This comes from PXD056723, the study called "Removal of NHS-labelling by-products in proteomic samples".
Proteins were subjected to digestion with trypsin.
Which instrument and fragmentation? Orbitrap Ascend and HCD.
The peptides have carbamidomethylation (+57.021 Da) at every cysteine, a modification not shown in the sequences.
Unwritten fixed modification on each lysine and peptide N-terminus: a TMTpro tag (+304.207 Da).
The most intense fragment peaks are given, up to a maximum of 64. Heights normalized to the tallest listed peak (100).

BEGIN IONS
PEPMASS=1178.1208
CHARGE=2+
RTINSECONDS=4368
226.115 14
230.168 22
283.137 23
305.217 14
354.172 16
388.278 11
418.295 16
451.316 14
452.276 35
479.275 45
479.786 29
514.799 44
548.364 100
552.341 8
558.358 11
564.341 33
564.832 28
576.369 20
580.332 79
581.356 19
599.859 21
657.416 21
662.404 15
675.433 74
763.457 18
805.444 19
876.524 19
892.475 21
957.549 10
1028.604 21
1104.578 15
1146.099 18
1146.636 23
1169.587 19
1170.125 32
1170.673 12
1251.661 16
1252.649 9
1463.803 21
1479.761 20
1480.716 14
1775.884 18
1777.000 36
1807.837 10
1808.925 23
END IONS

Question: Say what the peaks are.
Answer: {"y1": 451.32, "y2": 548.36, "y3": 662.40, "y4": 763.46, "y5": 876.52, "y10": 1463.80, "b1": 452.28, "b2": 580.33, "b4": 805.44, "b5": 892.48, "b7": 1104.58, "b10": 1479.76, "a2": 552.34, "int(QPQ)": 354.17}

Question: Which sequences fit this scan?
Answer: FQPQSPDFLDITNPK (confidence 90%)

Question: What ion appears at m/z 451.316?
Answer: The ion observed at m/z 451.316 is y1. It represents the last residue (K), charge 1+.